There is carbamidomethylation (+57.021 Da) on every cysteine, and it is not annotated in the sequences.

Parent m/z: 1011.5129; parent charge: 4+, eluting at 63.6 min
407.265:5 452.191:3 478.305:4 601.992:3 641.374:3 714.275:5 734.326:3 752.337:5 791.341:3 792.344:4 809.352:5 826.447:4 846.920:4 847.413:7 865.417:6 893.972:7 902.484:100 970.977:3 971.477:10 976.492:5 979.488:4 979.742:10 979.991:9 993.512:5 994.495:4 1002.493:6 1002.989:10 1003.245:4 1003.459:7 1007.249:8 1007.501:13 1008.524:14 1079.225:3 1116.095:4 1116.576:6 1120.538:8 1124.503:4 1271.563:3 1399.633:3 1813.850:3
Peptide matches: {"GAHGEGNSVSLDFQNSLVSKPDPPPSQNKPATFRPPNR": "60%", "something unlisted": "40%"}
What each peak is: 452.191 b5, 601.992 y16+++, 791.341 b9-H2O, 792.344 b16-NH3++, 809.352 b9, 893.972 y16-NH3++, 902.484 y16++, 1007.249 precursor-NH3++++, 1007.501 precursor-NH3++++ iso1, 1008.524 y18++, 1116.095 y20++, 1120.538 b22++, 1124.503 b12, 1271.563 b13, 1399.633 b14

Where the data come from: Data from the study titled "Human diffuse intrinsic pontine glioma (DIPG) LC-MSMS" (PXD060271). Species sampled: Homo sapiens. Sample details: material: cells; extract: anti-Flag immunoprecipitation. Digestion enzyme: trypsin. Instrument and fragmentation method: Q Exactive HF, HCD.